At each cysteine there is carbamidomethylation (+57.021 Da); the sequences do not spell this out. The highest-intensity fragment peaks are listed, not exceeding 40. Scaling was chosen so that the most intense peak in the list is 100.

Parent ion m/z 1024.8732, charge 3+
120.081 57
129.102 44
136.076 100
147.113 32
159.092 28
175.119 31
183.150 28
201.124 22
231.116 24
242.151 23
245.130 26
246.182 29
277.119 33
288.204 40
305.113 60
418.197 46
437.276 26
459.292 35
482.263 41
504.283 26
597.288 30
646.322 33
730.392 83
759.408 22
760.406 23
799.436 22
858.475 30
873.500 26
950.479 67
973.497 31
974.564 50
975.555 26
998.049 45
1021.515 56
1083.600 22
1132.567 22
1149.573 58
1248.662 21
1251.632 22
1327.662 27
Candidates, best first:
  AGIEQFLVDPGVLDVASNSWTTEAINVVK (90%)
Modified residues: none
Chemical formula: C138H218N34O45
Error: +5.3 ppm
Explained intensity: 34%
Measured neutral mass: 3071.598 Da
Order not shown by the fragments: A1-I3, E4-F6, P10-V15, A16-W20, T22-I25, N26-V27
Explained peaks: immonium F 120.081 | y9 974.564 | y1-H2O 129.102 | internal PGVLD 482.263 | y4 459.292 | b6 646.322 | y1 147.113 | b9 973.497 | b8 858.475 | y2 246.182 | immonium W 159.092 | y8 873.500 | b3 242.151 | y14^2+ 760.406 | b7 759.408

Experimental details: Protease for the digest: trypsin. Tandem mass spectra were obtained on Orbitrap Exploris 480 by means of HCD fragmentation.